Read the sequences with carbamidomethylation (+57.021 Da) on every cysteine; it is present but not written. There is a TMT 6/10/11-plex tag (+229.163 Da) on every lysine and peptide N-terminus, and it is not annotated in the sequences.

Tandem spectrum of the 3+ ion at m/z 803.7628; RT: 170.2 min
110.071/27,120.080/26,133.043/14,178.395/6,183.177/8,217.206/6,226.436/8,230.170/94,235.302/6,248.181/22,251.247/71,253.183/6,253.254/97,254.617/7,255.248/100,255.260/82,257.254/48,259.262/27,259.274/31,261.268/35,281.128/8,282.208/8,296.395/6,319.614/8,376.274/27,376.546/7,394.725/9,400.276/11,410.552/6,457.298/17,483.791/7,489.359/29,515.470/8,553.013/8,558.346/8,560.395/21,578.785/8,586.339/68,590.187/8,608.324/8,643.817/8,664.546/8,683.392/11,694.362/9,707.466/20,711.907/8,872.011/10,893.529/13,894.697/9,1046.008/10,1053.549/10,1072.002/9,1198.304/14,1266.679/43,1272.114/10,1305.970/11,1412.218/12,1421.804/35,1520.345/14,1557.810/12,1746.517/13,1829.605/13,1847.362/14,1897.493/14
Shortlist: {"AVGEPPLCMSCSALFALK": "confident, 99%"}
Modifications: only the fixed ones
Elemental formula: C101[13C]8H179N23[15N]2O29S3
Explained intensity: 28%
Cleavages seen: 10 of 17
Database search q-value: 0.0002
Order taken from the database: A1-V2, P6-L7, M9-L14
Annotated peaks:
tag ion	230.170
b4	586.339
y2	489.359
y1	376.274
immonium F	120.080
y3	560.395
y4	707.466
b3	457.298
immonium C(cam)	133.043
b7	893.529
b2	400.276
b5	683.392
b8	1053.549
a4	558.346

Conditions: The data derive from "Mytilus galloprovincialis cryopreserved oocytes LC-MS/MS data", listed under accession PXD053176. The analysed material came from Mytilus galloprovincialis. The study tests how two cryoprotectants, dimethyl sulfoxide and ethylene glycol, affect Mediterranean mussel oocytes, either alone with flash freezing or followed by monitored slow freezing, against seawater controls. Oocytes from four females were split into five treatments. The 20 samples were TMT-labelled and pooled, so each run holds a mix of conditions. Digest: trypsin. Which instrument? LTQ Orbitrap Elite.